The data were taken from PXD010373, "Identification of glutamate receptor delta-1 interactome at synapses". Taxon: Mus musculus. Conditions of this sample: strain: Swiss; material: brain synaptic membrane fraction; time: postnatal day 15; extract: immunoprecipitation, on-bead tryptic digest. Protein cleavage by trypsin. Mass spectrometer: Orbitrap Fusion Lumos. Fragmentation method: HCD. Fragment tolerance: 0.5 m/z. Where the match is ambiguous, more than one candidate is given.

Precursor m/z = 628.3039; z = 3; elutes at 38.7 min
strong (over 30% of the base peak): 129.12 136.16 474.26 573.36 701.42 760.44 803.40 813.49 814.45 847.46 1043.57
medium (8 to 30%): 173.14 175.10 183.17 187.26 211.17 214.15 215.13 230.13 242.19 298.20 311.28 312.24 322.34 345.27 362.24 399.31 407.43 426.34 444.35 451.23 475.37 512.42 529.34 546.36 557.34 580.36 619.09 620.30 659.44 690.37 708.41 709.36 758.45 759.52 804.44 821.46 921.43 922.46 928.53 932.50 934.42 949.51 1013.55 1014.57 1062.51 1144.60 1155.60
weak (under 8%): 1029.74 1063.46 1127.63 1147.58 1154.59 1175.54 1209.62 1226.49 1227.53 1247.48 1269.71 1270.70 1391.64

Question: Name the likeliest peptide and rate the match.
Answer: RDEDSSLMQLKEEFR
How sure: secure, 99%
Runners-up: none close

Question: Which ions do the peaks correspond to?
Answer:
* 129.12 = a1
* 175.10 = y1
* 322.34 = y2
* 451.23 = y3
* 580.36 = y4
* 690.37 = b6 or y5-H2O
* 708.41 = y5
* 709.36 = y5 isotope
* 803.40 = b7
* 821.46 = y6
* 932.50 = y7-NH3
* 934.42 = b8
* 949.51 = y7
* 1062.51 = b9
* 1063.46 = b9 isotope
* 1147.58 = a10
* 1175.54 = b10

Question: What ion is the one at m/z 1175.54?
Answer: What appears at m/z 1175.54 is b10, namely the first 10 residues (RDEDSSLMQL), charge 1+.

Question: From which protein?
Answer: Roquin-1 (Rc3h1, Q4VGL6), residues 260 to 274; number of other genes with the same peptide: 1.

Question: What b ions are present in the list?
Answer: b7, b8, b9 and b10.